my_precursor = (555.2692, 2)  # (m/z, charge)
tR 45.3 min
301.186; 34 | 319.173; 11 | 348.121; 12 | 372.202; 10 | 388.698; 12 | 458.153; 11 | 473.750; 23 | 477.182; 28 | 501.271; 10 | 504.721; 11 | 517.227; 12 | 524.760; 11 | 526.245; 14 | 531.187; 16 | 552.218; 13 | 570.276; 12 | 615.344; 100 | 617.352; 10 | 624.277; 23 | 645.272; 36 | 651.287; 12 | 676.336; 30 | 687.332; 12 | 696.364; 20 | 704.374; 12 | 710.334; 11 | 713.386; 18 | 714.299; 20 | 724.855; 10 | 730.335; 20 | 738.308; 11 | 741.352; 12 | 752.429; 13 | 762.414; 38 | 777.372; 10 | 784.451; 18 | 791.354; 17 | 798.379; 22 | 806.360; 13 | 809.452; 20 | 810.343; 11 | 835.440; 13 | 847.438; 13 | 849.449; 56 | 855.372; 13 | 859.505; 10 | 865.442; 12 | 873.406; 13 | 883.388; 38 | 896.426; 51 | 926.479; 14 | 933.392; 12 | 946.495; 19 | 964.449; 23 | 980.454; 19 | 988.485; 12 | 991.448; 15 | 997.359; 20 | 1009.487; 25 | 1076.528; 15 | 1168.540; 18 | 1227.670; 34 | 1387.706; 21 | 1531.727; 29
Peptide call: M(diox)PSFGVSAPGK
Match confidence: probable
PTMs: dioxidation on M1
Elemental formula: C48H76N12O16S
Theoretical neutral mass: 1108.5223 Da
Precursor error: +1.4 ppm
Intensity explained: 28%
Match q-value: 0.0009
Organism: Homo sapiens
Measured neutral mass: 1108.524 Da
Annotated peaks:
301.186: y_3
348.121: b_3
473.750: y_10++
477.182: b_4-H2O
552.218: b_5
615.344: y_7
651.287: b_6
738.308: b_7
762.414: y_8
849.449: y_9
946.495: y_10

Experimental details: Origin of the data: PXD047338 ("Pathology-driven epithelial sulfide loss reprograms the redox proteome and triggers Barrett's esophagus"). Species sampled: Homo sapiens. The sample: material: esophageal biopsy. Peptides were generated by digestion with trypsin. Note that the instrument was timsTOF Pro 2.